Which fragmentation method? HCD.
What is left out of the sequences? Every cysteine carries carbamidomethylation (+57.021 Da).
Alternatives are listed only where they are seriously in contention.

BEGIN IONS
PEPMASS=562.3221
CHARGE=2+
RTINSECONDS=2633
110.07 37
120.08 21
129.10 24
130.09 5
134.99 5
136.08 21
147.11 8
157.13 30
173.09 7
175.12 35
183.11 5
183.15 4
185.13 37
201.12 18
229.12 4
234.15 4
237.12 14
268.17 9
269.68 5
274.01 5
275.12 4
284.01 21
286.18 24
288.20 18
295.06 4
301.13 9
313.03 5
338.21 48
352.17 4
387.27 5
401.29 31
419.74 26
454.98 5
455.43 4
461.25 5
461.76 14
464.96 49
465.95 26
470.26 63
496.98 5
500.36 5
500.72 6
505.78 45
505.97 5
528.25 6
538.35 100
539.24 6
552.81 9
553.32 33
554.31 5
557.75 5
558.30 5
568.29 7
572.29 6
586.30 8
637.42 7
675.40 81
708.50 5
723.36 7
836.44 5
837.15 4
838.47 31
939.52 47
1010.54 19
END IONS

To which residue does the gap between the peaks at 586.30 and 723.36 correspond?
The spacing of 137.06 matches histidine (H), whose residue mass is 137.06.

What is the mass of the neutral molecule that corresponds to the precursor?
Applying (m/z − 1.00728) × 2 yields 1122.630 Da.

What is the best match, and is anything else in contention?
{"LATYHHIIR": "confident"}

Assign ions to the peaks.
mz,ion
110.07,H immonium
136.08,Y immonium
157.13,a2
173.09,int. AT
175.12,y1
185.13,b2
268.17,b3-18
269.68,y4^2
275.12,int. HH
286.18,b3
288.20,y2
301.13,int. YH
338.21,y5^2
401.29,y3
419.74,y6^2
461.25,y7-18^2
470.26,y7^2
505.78,y8^2
538.35,y4
539.24,int. TYHH
553.32,precursor-18^2
558.30,a5
568.29,b5-18
586.30,b5
675.40,y5
723.36,b6
836.44,b7
838.47,y6
939.52,y7
1010.54,y8

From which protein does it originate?
Small ribosomal subunit protein mS39 (PTCD3, Q96EY7), residues 369 to 377.

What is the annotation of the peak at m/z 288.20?
The m/z 288.20 peak is y2, meaning the last 2 residues (IR), charge 1+.